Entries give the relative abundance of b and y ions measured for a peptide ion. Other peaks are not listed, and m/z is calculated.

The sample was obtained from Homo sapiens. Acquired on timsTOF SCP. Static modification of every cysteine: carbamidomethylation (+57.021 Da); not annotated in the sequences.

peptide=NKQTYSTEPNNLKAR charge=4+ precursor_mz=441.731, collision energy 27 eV
-----
[246.156, 19] <y2+>
[358.214, 55] <y6++>
[371.204, 56] <b3+>
[374.251, 35] <y3+>
[406.741, 100] <y7++>
[471.262, 25] <y8++>
[472.251, 6] <b4+>
[487.335, 30] <y4+>
[521.786, 6] <y9++>
[565.302, 42] <y10++>
[582.270, 13] <b10++>
[601.378, 55] <y5+>
[635.315, 37] <b5+>
[715.421, 34] <y6+>
[812.474, 36] <y7+>
[941.516, 22] <y8+>
-----

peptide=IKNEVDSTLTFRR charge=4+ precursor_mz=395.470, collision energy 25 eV
-----
[242.186, 44] <b2+>
[243.140, 86] <b4++>
[331.220, 48] <y2+>
[346.714, 66] <y5++>
[350.187, 100] <b6++>
[356.229, 53] <b3+>
[440.754, 20] <y7++>
[498.267, 75] <y8++>
[547.801, 64] <y9++>
[579.336, 38] <y4+>
[612.323, 64] <y10++>
[793.468, 58] <y6+>
[880.500, 52] <y7+>
-----

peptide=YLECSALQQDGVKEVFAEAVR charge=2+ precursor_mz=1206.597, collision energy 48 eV
-----
[345.224, 97] <y3+>
[406.197, 100] <b3+>
[545.304, 80] <y5+>
[724.297, 75] <b6+>
[837.381, 80] <b7+>
[965.440, 69] <b8+>
-----

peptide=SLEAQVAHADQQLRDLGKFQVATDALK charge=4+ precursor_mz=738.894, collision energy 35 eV
-----
[260.197, 100] <y2+>
[330.166, 57] <b3+>
[331.234, 27] <y3+>
[401.203, 40] <b4+>
[446.261, 50] <y4+>
[496.774, 65] <y9++>
[529.262, 46] <b5+>
[547.309, 85] <y5+>
[560.822, 44] <y10++>
[618.346, 77] <y6+>
[628.330, 63] <b6+>
[645.874, 63] <y12++>
[699.367, 63] <b7+>
[703.388, 88] <y13++>
[717.414, 18] <y7+>
[836.426, 19] <b8+>
[845.473, 64] <y8+>
[902.010, 39] <y16++>
[907.463, 32] <b9+>
[981.014, 73] <b18++>
[992.541, 73] <y9+>
[1022.490, 51] <b10+>
[1059.071, 27] <y19++>
[1127.601, 68] <y20++>
[1163.119, 28] <y21++>
-----

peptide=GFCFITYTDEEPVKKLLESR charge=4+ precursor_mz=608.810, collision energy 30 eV
-----
[205.097, 42] <b2+>
[262.151, 52] <y2+>
[365.128, 50] <b3+>
[373.232, 66] <y6++>
[391.194, 78] <y3+>
[504.278, 76] <y4+>
[535.340, 100] <y9++>
[599.861, 58] <y10++>
[617.362, 32] <y5+>
[625.280, 15] <b5+>
[664.383, 72] <y11++>
[721.896, 76] <y12++>
[726.328, 59] <b6+>
[745.457, 43] <y6+>
[772.420, 69] <y13++>
[853.952, 35] <y14++>
[873.552, 32] <y7+>
[904.475, 17] <y15++>
[961.017, 51] <y16++>
[1034.552, 9] <y17++>
[1069.673, 58] <y9+>
[1442.785, 31] <y12+>
-----